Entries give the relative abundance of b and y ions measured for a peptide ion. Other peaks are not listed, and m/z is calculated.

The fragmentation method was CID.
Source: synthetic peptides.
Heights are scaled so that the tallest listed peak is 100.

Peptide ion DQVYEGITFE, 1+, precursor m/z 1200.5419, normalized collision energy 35
'343.161','1' (b3)
'396.177','1' (y3)
'506.225','2' (b4)
'509.261','1' (y4)
'566.282','4' (y5)
'635.267','9' (b5)
'692.289','9' (b6)
'695.325','14' (y6)
'805.373','94' (b7)
'858.388','22' (y7)
'906.420','70' (b8)
'957.456','6' (y8)
'1053.489','100' (b9)
'1085.515','3' (y9)

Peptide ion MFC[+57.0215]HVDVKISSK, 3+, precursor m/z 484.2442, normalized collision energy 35
'147.113','1' (y1)
'161.092','1' (y3^2)
'234.145','2' (y2)
'279.116','6' (b2)
'281.682','3' (y5^2)
'288.607','1' (b4^2)
'321.177','4' (y3)
'331.216','100' (y6^2)
'338.141','1' (b5^2)
'388.729','2' (y7^2)
'395.654','3' (b6^2)
'434.261','25' (y4)
'438.263','4' (y8^2)
'439.147','4' (b3)
'445.188','2' (b7^2)
'506.793','13' (y9^2)
'509.236','1' (b8^2)
'562.356','10' (y5)
'565.778','2' (b9^2)
'576.206','3' (b4)
'586.808','43' (y10^2)
'609.294','1' (b10^2)
'652.810','2' (b11^2)
'660.342','67' (y11^2)
'661.424','15' (y6)
'675.274','2' (b5)
'776.451','3' (y7)
'790.301','51' (b6)
'875.520','2' (y8)
'889.370','3' (b7)
'1012.579','1' (y9)
'1017.464','1' (b8)

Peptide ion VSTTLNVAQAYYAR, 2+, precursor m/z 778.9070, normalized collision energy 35
'246.156','4' (y2)
'288.155','1' (b3)
'389.203','2' (b4)
'409.219','26' (y3)
'421.711','1' (y7^2)
'471.246','1' (y8^2)
'502.287','8' (b5)
'528.267','1' (y9^2)
'572.283','31' (y4)
'616.330','7' (b6)
'635.333','4' (y11^2)
'643.320','27' (y5)
'685.857','9' (y12^2)
'715.398','20' (b7)
'771.378','27' (y6)
'786.436','2' (b8)
'842.416','100' (y7)
'914.494','10' (b9)
'941.484','20' (y8)
'985.531','13' (b10)
'1055.527','62' (y9)
'1148.595','18' (b11)
'1168.611','10' (y10)
'1269.659','5' (y11)
'1311.658','7' (b12)
'1370.706','2' (y12)
'1382.695','5' (b13)
'1457.738','1' (y13)

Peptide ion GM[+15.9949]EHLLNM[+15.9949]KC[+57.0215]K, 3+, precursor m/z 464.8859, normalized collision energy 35
'147.113','3' (y1)
'154.075','1' (y2^2)
'205.064','11' (b2)
'218.123','2' (y3^2)
'236.086','1' (b4^2)
'291.641','8' (y4^2)
'292.628','2' (b5^2)
'307.143','15' (y2)
'334.107','5' (b3)
'348.662','22' (y5^2)
'349.171','22' (b6^2)
'405.204','26' (y6^2)
'461.746','1' (y7^2)
'471.166','6' (b4)
'479.710','6' (b8^2)
'530.276','51' (y8^2)
'543.757','13' (b9^2)
'582.274','12' (y4)
'584.250','13' (b5)
'594.797','100' (y9^2)
'623.773','18' (b10^2)
'668.315','66' (y10^2)
'696.317','14' (y5)
'697.334','17' (b6)
'809.401','2' (y6)
'811.377','3' (b7)
'922.485','1' (y7)
'958.412','2' (b8)

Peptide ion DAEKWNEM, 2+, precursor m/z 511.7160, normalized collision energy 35
'150.058','12' (y1)
'187.071','18' (b2)
'279.101','6' (y2)
'316.114','12' (b3)
'354.163','1' (y5^2)
'372.669','1' (b6^2)
'393.144','6' (y3)
'418.684','2' (y6^2)
'437.190','30' (b7^2)
'444.209','8' (b4)
'454.203','4' (y7^2)
'579.223','11' (y4)
'630.288','8' (b5)
'707.318','27' (y5)
'744.331','22' (b6)
'836.361','33' (y6)
'873.374','100' (b7)
'907.398','1' (y7)

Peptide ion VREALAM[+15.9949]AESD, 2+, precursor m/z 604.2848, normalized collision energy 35
'221.077','34' (y2)
'256.177','3' (b2)
'285.174','1' (b5^2)
'350.119','6' (y3)
'385.219','5' (b3)
'394.210','5' (b7^2)
'421.157','20' (y4)
'429.729','11' (b8^2)
'456.257','14' (b4)
'494.250','54' (b9^2)
'537.766','94' (b10^2)
'554.751','3' (y10^2)
'568.192','29' (y5)
'569.341','57' (b5)
'639.229','29' (y6)
'640.378','50' (b6)
'752.313','9' (y7)
'787.413','75' (b7)
'823.350','4' (y8)
'858.450','40' (b8)
'952.393','6' (y9)
'987.493','100' (b9)
'1074.525','2' (b10)
'1108.494','1' (y10)